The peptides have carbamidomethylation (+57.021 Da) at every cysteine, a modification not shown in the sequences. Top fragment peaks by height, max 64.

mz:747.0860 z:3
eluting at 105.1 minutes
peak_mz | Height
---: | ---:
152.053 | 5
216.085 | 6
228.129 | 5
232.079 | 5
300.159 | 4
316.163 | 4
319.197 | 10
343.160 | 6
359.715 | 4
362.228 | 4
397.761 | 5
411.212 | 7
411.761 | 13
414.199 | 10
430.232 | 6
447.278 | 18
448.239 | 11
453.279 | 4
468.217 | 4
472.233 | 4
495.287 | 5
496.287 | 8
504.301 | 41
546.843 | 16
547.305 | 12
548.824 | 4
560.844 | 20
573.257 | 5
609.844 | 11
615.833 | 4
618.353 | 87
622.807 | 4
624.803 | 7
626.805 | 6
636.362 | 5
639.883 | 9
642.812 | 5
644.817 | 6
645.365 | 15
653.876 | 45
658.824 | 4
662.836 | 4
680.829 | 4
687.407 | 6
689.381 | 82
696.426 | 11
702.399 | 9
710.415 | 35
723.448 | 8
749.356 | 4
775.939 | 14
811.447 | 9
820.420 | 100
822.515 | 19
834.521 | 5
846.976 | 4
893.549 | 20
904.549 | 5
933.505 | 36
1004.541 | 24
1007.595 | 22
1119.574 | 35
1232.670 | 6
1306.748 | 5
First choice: KVRPELVANLDALMAAVETAK
Confidence: 0.99
Mods: none
Chemical formula: C98H171N27O30S
Monoisotopic mass: 2238.2406 Da
Source protein: Phage particle protein (gp48, A9J7E5)
Position in protein: 56-76
Measured neutral mass: 2238.236 Da
Order not fixed by the main ion series: K1-L6, T19-K21
Labelled peaks:
319.197,y3
343.160,internal-NLD
362.228,b6^2
411.761,b7^2
414.199,internal-ANLD
430.232,y4-H2O
447.278,b8^2
448.239,y4
496.287,internal-RPEL
504.301,b9^2
547.305,y5
560.844,b10^2
609.844,b11-NH3^2
645.365,b12-NH3^2
653.876,b12^2
689.381,y7
710.415,b13^2
723.448,b6
775.939,b14^2
811.447,b15^2
820.420,y8
822.515,b7
846.976,b16^2
893.549,b8
933.505,y9
1004.541,y10
1007.595,b9
1119.574,y11
1306.748,b12

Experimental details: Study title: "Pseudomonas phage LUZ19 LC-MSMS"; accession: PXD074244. Sample origin: Pseudomonas phage LUZ19. SDT buffer lysis (SDS, DTT, 95°C), FASP trypsin digestion; nanoLC on Acclaim PepMap C18 (100 min gradient) with Impact II QTOF, CaptiveSpray nanoBooster, data-dependent CID MS/MS. The enzyme used for digestion was trypsin. Which instrument? impact II.